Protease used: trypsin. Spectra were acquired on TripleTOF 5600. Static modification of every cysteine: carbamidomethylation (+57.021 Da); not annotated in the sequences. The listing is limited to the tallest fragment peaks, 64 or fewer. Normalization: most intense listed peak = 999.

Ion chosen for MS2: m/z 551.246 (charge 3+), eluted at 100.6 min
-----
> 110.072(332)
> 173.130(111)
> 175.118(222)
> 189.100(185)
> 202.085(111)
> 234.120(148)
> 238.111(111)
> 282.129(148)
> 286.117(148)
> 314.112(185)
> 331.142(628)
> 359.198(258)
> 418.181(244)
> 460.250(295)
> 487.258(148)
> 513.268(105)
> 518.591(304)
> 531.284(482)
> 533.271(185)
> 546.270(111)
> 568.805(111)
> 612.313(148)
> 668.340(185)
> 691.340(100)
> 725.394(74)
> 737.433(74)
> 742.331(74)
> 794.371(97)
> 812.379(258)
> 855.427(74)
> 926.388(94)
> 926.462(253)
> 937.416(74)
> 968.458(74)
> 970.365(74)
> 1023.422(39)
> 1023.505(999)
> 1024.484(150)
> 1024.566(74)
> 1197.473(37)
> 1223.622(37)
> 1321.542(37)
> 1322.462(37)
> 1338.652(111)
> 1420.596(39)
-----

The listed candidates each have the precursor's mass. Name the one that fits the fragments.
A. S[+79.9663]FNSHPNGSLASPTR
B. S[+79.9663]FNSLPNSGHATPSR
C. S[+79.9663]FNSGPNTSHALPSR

The peptide is S[+79.9663]FNSLPNSGHATPSR (B).

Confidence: 0.99
Fragment assignments: y1+ = 175.118; y3+ = 359.198; y4+ = 460.250; y5+ = 531.284; y6+ = 668.340; y9+ = 926.462; y10+ = 1023.505; y11++ = 568.805; y12+ = 1223.622; y12++ = 612.313; y5-H2O+ = 513.268; b3-H3PO4+ = 331.142; p-H3PO4+++ = 518.591; Imm-H = 110.072